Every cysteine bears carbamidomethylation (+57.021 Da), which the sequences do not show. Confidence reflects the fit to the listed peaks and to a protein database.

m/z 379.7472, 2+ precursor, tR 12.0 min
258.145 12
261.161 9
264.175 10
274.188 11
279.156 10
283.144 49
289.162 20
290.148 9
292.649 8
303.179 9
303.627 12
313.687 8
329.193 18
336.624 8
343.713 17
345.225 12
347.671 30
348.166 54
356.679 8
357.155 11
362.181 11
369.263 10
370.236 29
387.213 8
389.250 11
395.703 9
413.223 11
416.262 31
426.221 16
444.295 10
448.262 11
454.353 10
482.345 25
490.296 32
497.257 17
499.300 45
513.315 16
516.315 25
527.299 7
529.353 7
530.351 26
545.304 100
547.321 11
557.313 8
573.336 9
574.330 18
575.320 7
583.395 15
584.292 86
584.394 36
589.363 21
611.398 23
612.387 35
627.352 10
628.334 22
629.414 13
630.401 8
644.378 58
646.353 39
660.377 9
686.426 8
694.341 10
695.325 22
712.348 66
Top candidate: RATIGLK - fairly confident, 85%
Theoretical neutral mass: 757.4810 Da; Mass error: -1.5 ppm; Explained intensity: 7%; Bonds covered: 3 of 6; Source protein: Elongation factor G 1 (fusA1, Q1D9P5); Position in protein: 249-255; Observed mass: 757.480 Da; Order not fixed by the main ion series: R1-T3, I4-G5
Peak identities: b3 329.193 | b5 499.300 | b6 612.387
Looks chimeric with: YFIQSAHNR, 3+, precursor 379.19. Ions: y2 289.162 | y3 426.221 | y4 497.257 | y5 584.292 | y6 712.348

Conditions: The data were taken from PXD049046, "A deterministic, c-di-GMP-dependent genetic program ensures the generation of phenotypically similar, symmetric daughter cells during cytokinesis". Sample from Myxococcus xanthus. Sample details: material: cells; treatment: biotin 100 µM and cephalexin 35 µg/ml; time: 4 h; medium: 1% CTT liquid medium; extract: streptavidin enrichment of biotinylated proteins, on-bead tryptic digest. Protease: trypsin. Instrument and fragmentation method: Orbitrap Exploris 480, HCD.